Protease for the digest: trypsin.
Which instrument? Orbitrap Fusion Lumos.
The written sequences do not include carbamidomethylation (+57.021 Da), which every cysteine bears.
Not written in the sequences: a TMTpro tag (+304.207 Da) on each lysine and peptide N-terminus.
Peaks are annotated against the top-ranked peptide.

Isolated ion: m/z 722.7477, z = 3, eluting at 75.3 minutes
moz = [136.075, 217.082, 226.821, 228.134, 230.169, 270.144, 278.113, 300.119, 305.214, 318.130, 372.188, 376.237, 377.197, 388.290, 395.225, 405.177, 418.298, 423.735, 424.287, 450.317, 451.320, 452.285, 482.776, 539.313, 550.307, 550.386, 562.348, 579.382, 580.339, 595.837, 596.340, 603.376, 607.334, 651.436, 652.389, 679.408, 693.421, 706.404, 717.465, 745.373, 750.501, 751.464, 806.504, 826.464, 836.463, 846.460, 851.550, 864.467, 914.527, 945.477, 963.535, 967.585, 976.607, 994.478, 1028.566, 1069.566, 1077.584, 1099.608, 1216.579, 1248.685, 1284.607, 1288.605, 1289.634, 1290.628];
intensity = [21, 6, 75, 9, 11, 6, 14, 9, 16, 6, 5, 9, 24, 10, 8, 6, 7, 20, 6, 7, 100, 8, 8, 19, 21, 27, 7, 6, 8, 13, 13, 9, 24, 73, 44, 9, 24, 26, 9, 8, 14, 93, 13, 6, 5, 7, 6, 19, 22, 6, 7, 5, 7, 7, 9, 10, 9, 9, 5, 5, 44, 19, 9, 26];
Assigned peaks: 451.32 = y1; 550.39 = y2; 651.44 = y3; 750.50 = y4; 851.55 = y5; 539.31 = b2; 751.46 = b4; 914.53 = b5; 1028.57 = b6; 1099.61 = b7; 300.12 = internal TDT-H2O; 318.13 = internal TDT; 136.08 = immonium Y; 305.21 = cleaved tag
Best match: AYLVYNATDTVTVK, 0.99
Elemental formula: C87[13C]14H162N18[15N]4O29; Matched intensity: 39%; Bond coverage: 10 of 13; Precursor neutral mass: 2165.221 Da; Residues the ladder does not order: A1-Y2, L3-V4, T8-D9
Looks chimeric with: FQVFGADAMR, 2+, precursor 723.38. Ions: 377.20 = y3; 580.34 = b2; 679.41 = b3; 994.48 = y9; 1069.57 = b7